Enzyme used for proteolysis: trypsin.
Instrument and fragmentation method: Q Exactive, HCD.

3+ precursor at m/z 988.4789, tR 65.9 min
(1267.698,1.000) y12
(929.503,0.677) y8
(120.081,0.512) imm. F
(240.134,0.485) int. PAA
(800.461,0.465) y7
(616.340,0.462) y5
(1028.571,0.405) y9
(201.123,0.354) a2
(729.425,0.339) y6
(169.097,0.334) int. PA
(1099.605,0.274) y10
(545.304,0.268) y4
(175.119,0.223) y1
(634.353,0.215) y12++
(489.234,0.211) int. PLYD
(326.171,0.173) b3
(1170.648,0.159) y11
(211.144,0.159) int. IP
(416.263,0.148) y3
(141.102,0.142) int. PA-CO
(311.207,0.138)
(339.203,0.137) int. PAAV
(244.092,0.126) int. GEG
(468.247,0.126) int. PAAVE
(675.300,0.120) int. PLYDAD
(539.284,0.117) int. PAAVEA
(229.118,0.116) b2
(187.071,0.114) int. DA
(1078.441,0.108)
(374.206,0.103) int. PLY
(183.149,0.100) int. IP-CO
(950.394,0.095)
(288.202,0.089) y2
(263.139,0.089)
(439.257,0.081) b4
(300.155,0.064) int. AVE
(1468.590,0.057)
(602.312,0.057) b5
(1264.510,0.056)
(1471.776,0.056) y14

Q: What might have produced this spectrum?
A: {"DIPLYDADM[Oxidation]QQGEGFPAAVEAIAEQIR": 0.99}

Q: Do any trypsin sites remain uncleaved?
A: Zero.

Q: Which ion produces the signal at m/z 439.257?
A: It is b4 at m/z 439.257: the first 4 residues (DIPL), charge 1+.